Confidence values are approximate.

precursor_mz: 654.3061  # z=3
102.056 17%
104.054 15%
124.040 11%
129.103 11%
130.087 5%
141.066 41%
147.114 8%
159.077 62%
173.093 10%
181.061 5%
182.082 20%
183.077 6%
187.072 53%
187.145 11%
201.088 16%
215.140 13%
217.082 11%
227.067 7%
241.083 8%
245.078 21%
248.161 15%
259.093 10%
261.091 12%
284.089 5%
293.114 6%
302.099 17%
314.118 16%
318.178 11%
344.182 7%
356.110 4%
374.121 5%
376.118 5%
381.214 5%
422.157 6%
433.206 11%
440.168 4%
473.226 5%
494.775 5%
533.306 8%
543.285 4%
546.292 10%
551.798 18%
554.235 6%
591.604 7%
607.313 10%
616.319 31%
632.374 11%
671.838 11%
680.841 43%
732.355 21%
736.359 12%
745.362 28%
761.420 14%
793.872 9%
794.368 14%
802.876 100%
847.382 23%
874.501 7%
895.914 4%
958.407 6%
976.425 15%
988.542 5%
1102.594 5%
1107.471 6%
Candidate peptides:
* (ac)-KGEDEEENNLEVRETK 85%
* none of these 15%
Modified residues: acetylation on the N-terminus
Molecular formula: C79H129N23O35
Mass error: -2.9 ppm
Matched intensity: 65%
Species: Homo sapiens
Marked peaks:
102.056 17% (imm. E)
104.054 15% (n/a)
124.040 11% (n/a)
129.103 11% (y1-H2O)
130.087 5% (y1-NH3)
141.066 41% (n/a)
147.114 8% (y1)
159.077 62% (internal-GE-CO)
173.093 10% (n/a)
181.061 5% (n/a)
182.082 20% (n/a)
183.077 6% (n/a)
187.072 53% (internal-GE)
187.145 11% (n/a)
201.088 16% (n/a)
215.140 13% (n/a)
217.082 11% (internal-ED-CO)
227.067 7% (internal-ED-H2O)
241.083 8% (internal-EE-H2O)
245.078 21% (internal-ED)
248.161 15% (y2)
259.093 10% (internal-EE)
261.091 12% (n/a)
284.089 5% (internal-GED-H2O)
293.114 6% (n/a)
302.099 17% (internal-GED)
314.118 16% (n/a)
318.178 11% (n/a)
344.182 7% (n/a)
356.110 4% (internal-EDE-H2O)
374.121 5% (internal-EDE)
376.118 5% (n/a)
381.214 5% (y6++)
422.157 6% (n/a)
433.206 11% (n/a)
440.168 4% (n/a)
473.226 5% (n/a)
494.775 5% (y8++)
533.306 8% (y4)
543.285 4% (y9-NH3++)
546.292 10% (n/a)
551.798 18% (y9++)
554.235 6% (n/a)
591.604 7% (n/a)
607.313 10% (y10-H2O++)
616.319 31% (y10++)
632.374 11% (y5)
671.838 11% (y11-H2O++)
680.841 43% (y11++)
732.355 21% (n/a)
736.359 12% (y12-H2O++)
745.362 28% (y12++)
761.420 14% (y6)
793.872 9% (y13-H2O++)
794.368 14% (y13-NH3++)
802.876 100% (y13++)
847.382 23% (n/a)
874.501 7% (y7)
895.914 4% (y15++)
958.407 6% (n/a)
976.425 15% (n/a)
988.542 5% (y8)
1102.594 5% (y9)
1107.471 6% (n/a)

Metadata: The sample was prepared from Homo sapiens. Experimental condition: method: Q Exactive, LC-MS/MS. Ions fragmented via HCD.